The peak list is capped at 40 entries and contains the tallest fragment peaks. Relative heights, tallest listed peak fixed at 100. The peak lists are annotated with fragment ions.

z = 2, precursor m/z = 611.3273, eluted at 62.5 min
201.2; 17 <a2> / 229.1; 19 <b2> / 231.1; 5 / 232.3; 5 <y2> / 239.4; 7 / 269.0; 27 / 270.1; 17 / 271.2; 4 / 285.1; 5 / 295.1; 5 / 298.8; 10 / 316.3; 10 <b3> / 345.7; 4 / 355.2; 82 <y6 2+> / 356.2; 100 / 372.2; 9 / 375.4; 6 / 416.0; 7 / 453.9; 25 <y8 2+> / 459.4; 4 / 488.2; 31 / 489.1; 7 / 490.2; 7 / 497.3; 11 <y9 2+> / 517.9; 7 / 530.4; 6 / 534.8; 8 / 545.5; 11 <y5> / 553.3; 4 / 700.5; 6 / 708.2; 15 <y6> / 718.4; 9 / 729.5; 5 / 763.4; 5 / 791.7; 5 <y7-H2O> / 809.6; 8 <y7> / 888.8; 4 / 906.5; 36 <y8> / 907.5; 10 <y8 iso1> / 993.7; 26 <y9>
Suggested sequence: DLSPTYSILGR
Probability correct: 99%
Close rivals: n/a
Mods: none
Share of listed intensity explained: 48%
Cleavages seen: 6 of 10
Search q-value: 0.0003
Protein match: Ciliary microtubule associated protein 1A (CIMAP1A, A0A8D1CY36)
Residues: 82-92
Precursor neutral mass: 1220.640 Da

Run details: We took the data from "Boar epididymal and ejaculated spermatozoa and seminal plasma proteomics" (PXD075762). The sample originates from Sus scrofa domesticus. Experimental condition: strain: Pietrain; material: epididymal spermatozoa; health: mature fertile; fraction: gel band 17; extract: SDS extraction, SDS-PAGE in-gel tryptic digest. Digestion: trypsin. Fragmentation was carried out by CID, with LTQ Orbitrap Velos as the instrument. Expect fragment mass errors of up to 0.5 m/z.